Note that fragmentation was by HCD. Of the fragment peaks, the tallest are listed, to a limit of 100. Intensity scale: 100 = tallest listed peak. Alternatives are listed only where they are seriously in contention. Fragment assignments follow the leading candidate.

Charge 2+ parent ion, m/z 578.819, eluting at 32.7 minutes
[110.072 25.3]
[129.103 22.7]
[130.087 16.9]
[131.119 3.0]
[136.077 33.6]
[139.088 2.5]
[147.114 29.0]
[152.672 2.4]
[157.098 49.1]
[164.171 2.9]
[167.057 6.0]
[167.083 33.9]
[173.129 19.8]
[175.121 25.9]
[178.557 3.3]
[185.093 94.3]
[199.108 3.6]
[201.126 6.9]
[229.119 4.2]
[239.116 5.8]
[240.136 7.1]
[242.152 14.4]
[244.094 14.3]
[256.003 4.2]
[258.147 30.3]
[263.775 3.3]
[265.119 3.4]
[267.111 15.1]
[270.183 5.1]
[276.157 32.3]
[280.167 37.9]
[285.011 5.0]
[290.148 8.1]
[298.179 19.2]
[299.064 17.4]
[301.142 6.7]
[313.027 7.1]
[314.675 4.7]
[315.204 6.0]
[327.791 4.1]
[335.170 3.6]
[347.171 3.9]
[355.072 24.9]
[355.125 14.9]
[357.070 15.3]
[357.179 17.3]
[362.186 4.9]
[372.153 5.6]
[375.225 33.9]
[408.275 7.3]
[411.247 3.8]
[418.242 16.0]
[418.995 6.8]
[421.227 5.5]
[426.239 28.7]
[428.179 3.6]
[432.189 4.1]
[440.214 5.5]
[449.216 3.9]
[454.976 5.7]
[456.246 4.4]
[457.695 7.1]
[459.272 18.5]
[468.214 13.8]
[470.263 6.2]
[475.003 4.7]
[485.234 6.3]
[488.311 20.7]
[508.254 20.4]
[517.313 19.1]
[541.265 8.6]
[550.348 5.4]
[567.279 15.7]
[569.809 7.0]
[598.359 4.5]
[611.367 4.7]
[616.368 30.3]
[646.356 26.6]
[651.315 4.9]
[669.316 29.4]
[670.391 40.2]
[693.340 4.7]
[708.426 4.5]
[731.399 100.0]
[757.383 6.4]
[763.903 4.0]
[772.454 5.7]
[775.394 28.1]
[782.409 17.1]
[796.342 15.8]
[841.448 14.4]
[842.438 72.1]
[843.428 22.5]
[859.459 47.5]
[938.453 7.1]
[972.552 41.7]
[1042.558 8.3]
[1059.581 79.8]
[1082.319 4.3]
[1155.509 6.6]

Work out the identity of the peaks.
y_6 731.40
b_2 185.09
y_9 1059.58
y_7-NH3 842.44
a_2 157.10
y_7 859.46
b_3-H2O 280.17
b_2-H2O 167.08
y_3 375.23
y_2 276.16
y_2-H2O 258.15
y_5 616.37
y_1 147.11
b_4 426.24
y_1-H2O 129.10
y_4 488.31
SI-CO internal 173.13
b_3 298.18
IQN(+0.98) internal 357.18
b_7 782.41
y_1-NH3 130.09
y_7-H2O 841.45
IQ internal 242.15
QN(+0.98) internal 244.09
b_5 541.27
y_9-NH3 1042.56
parent-H2O 2+ 569.81
SI internal 201.13
QIVE internal 470.26
QN(+0.98)Q internal 372.15
y_7-H2O 2+ 421.23
a_3 270.18
b_6-H2O 651.32
y_5-H2O 598.36
N(+0.98)QIV internal 456.25
VE internal 229.12

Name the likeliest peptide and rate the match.
PSIQN(+0.98)QIVEK - 99%